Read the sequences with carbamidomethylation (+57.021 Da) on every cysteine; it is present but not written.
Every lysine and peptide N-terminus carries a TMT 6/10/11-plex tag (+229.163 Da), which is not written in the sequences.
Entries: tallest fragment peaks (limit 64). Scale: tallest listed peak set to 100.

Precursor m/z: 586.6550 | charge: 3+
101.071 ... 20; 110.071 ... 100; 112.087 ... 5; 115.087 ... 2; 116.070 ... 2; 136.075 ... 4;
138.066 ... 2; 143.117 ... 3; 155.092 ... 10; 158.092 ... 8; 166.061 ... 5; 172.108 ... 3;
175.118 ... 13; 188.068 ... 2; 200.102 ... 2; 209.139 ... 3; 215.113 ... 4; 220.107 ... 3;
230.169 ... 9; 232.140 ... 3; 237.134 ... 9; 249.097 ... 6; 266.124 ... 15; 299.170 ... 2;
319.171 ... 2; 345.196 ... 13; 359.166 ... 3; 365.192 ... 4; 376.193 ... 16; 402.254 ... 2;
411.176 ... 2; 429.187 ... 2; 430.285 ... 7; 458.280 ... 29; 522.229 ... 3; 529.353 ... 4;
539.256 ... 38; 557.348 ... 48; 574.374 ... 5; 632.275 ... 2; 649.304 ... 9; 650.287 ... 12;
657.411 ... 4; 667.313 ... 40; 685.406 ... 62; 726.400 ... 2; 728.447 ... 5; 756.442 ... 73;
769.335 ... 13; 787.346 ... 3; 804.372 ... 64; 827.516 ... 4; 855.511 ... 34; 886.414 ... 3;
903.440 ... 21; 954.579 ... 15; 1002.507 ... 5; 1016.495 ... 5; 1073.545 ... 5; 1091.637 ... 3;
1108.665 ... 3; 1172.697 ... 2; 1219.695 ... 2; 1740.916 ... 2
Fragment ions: y1 at 175.118, y2 at 232.140, y3 at 319.171, y4 at 376.193, y5 at 539.256, y6 at 667.313, y7 at 804.372, y8 at 903.440, y9 at 1002.507, y10 at 1073.545, b1 at 345.196, b2 at 458.280, b3 at 557.348, b4 at 685.406, b5 at 756.442, b6 at 855.511, b7 at 954.579, b8 at 1091.637, b9 at 1219.695, y1-NH3 at 158.092, y2-NH3 at 215.113, y4-NH3 at 359.166, y5-NH3 at 522.229, y6-H2O at 649.304, y6-NH3 at 650.287, y7-NH3 at 787.346, y8-NH3 at 886.414, a2 at 430.285, a3 at 529.353, a4 at 657.411, a5 at 728.447, a6 at 827.516, internal QA-CO at 172.108, internal QA at 200.102, internal VH-CO at 209.139, internal VH at 237.134, internal HQ at 266.124, internal VQA at 299.170, internal VHQ at 365.192, internal HQY at 429.187, immonium Q at 101.071, immonium H at 110.071, immonium R-NH3 at 112.087, immonium Y at 136.075, tag ion at 230.169
First choice: DIVQAVVHQYGSGR (99%)
Formula: C74[13C]4H125N22[15N]O23
Calculated mass: 1756.9423 Da
Matched intensity: 91%
Source protein: VWFA domain-containing protein (NEMVEDRAFT_v1g207953, A7S7E3)
Protein positions: 6300-6313
Protein's organism: Nematostella vectensis
Measured neutral mass: 1756.943 Da
Stretches of unproven order: none

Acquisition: The biological source of the sample is Nematostella vectensis. Conditions of this sample: material: decellularized mesoglea (extracellular matrix). The digestion used trypsin. Instrument | Q Exactive.